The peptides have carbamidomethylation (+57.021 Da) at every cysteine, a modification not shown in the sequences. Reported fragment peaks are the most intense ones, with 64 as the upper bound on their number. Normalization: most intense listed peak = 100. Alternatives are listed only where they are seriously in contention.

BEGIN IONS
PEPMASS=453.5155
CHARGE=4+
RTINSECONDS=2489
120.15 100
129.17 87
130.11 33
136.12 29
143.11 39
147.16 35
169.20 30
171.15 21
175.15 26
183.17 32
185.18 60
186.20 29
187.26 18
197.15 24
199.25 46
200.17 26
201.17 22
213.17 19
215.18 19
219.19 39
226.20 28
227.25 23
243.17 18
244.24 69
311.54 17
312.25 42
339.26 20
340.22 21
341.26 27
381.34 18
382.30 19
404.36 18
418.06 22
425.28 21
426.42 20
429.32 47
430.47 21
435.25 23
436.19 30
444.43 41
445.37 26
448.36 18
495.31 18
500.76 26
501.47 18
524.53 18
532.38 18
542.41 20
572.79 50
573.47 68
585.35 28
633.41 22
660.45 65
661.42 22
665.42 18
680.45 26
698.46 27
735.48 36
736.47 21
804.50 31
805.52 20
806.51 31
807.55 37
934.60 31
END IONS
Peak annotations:
120.15 → imm(F)
129.17 → y1-H2O
147.16 → y1
199.25 → a2
215.18 → y4 2+
244.24 → y2
341.26 → b3
429.32 → y4
500.76 → y9 2+
542.41 → y5
680.45 → b6-H2O
698.46 → b6
804.50 → y7
805.52 → y7 M+1
What it could be:
#1 IINKDNIPVDFLGKPK - 99%
PTMs: none
Calculated monoisotopic mass: 1810.0353 Da
Stretches of unproven order: I1-N3, K4-N6, P8-V9, D10-F11, G13-K14

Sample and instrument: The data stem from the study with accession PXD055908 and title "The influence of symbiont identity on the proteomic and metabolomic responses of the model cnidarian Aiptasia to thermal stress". The sample under study is from Exaiptasia diaphana. Sample details: material: host tissue fraction (symbionts removed). Proteins were cut into peptides with trypsin. Instrument = Orbitrap Fusion Lumos; fragmentation = HCD. Fragment m/z values are accurate only to about 0.5.